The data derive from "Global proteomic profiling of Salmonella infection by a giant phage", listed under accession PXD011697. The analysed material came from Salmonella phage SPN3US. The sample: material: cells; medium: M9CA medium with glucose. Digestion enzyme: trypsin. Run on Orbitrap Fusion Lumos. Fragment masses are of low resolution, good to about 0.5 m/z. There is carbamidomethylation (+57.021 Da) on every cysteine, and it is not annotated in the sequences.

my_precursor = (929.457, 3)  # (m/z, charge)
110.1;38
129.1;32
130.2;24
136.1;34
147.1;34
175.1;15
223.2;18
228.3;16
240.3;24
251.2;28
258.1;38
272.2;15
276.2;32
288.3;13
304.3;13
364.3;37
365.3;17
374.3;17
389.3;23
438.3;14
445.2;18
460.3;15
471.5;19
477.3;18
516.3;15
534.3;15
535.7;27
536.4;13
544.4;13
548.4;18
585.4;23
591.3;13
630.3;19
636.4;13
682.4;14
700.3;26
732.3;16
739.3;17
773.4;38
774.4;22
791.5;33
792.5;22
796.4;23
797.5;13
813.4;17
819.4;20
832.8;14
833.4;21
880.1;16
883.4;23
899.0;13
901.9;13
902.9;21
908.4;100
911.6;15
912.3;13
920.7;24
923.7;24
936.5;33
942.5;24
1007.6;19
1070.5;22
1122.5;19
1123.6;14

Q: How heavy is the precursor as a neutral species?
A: The expression (m/z − 1.00728) × 3 evaluates to 2785.349 Da.

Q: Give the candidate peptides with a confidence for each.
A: {"M[Oxidation]RPALDIEQVATGEHWYGQQALEK": "99%"}

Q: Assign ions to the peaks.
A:
147.1 y1
276.2 y2
389.3 y3
460.3 y4
773.4 y7
936.5 y8
1122.5 y9
630.3 y10++
304.3 b2
585.4 b5
700.3 b6
813.4 b7
942.5 b8
1070.5 b9
535.7 b9++
833.4 b15++
1007.6 b17++
129.1 y1-H2O
258.1 y2-H2O
682.4 b6-H2O
796.4 b7-NH3 or y21+++
923.7 precursor-H2O+++
110.1 Imm-H
136.1 Imm-Y
774.4 y7 isotope
1123.6 y9 isotope

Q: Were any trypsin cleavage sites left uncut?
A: No.

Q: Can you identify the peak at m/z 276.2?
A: The peak at m/z 276.2 is y2: the last 2 residues (EK), charge 1+.

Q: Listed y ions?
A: y1, y2, y3, y4, y7, y8, y9 and y10.